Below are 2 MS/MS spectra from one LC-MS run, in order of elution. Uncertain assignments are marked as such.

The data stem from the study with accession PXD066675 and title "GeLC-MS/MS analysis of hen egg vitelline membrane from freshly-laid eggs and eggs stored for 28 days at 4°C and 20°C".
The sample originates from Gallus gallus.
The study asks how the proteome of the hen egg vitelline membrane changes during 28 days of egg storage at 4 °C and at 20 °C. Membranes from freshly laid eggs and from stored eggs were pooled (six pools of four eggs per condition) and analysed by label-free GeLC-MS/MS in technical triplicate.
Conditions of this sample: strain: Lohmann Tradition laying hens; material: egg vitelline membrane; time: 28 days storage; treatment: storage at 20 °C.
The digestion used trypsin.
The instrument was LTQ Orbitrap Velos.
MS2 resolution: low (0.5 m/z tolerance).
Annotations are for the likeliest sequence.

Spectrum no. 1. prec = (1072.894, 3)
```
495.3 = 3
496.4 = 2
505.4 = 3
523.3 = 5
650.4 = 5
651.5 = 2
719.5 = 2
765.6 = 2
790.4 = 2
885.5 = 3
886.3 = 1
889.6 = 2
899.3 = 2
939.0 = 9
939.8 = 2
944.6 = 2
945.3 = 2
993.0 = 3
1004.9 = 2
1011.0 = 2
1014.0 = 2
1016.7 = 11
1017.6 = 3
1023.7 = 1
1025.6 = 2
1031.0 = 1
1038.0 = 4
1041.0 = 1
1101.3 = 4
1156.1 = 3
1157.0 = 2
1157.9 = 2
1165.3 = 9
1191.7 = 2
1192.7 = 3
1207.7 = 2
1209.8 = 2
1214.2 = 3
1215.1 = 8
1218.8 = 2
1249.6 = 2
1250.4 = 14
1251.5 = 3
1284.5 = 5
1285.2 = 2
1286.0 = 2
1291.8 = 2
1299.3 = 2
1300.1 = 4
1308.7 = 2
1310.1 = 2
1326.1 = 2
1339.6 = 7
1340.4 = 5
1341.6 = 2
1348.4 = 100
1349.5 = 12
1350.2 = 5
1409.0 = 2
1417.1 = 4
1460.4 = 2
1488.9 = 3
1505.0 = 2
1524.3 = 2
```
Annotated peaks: 650.4 y6, 1214.2 y21^2, 1249.6 y22^2, 1299.3 y23^2, 1016.7 y28^3, 523.3 b6, 889.6 b10, 1191.7 b12, 505.4 b6-H2O, 939.0 y25-NH3^3 or y25-H2O^3, 651.5 y6 M+1
Plausible peptides:
#1 AVAGSHPVAVQC(pam)QEAQLVVTVHRDLFGTGR: 35%
#2 other: 65%

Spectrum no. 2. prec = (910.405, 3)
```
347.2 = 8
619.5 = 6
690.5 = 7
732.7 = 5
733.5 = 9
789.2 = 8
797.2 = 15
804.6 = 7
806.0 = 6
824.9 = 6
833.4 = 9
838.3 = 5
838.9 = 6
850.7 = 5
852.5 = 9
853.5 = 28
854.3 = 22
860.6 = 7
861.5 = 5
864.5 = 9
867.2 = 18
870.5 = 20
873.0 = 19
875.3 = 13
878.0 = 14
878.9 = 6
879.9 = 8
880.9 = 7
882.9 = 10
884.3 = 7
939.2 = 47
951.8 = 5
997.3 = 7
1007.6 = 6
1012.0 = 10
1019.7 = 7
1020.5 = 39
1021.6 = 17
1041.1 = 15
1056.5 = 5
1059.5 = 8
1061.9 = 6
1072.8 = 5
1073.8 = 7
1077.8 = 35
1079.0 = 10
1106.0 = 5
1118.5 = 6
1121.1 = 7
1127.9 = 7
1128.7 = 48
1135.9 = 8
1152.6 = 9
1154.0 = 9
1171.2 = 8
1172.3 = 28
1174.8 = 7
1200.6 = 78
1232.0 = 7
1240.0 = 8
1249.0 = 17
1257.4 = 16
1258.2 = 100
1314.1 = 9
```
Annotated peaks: 347.2 y3, 619.5 y9^2, 732.7 y11^2, 797.2 y12^2, 853.5 y13^2, 1020.5 y16^2, 1077.8 y17^2, 1127.9 y18^2, 1257.4 y21^2
Plausible peptides:
#1 NTDGSTDYGILQINSRWWC(cam)N(deam)DGR: 60%
#2 NTDGSTDYGILQIN(deam)SRWWC(cam)NDGR: 20%
#3 NTDGSTDYGILQ(deam)INSRWWC(cam)NDGR: 15%
Positional isomers that this scan does not fully resolve.